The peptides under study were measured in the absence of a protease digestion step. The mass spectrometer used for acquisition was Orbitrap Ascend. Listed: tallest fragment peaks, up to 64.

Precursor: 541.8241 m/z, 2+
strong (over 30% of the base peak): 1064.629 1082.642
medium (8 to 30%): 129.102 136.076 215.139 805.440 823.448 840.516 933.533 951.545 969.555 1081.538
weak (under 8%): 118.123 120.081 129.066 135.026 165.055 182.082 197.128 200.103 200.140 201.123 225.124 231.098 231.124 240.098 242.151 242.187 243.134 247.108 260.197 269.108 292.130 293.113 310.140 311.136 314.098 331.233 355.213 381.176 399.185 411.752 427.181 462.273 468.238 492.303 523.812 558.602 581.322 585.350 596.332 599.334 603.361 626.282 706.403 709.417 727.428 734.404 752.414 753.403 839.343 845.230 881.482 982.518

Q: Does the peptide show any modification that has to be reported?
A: Negative.

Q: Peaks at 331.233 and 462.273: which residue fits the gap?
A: gap=131.040; residue=methionine (M); residue mass=131.040

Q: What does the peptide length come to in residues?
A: The peptide has 9 residues.

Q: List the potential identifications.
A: EIIKHMAKL
Reliability: confident, 99%

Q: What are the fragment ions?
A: 215.139 = a2, 225.124 = b2-H2O, 242.187 = y2-H2O, 243.134 = b2, 260.197 = y2, 331.233 = y3, 462.273 = y4, 468.238 = int. KHMA, 599.334 = y5, 603.361 = b5-H2O, 727.428 = y6, 734.404 = b6-H2O, 752.414 = b6, 805.440 = b7-H2O, 823.448 = b7, 840.516 = y7, 933.533 = b8-H2O, 951.545 = b8, 1082.642 = p

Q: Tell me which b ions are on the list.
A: b2, b6, b7 and b8.

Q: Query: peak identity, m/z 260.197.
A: Peak at m/z 260.197, assigned y2: the last 2 residues (KL), charge 1+.

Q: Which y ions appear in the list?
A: y2, y3, y4, y5, y6 and y7.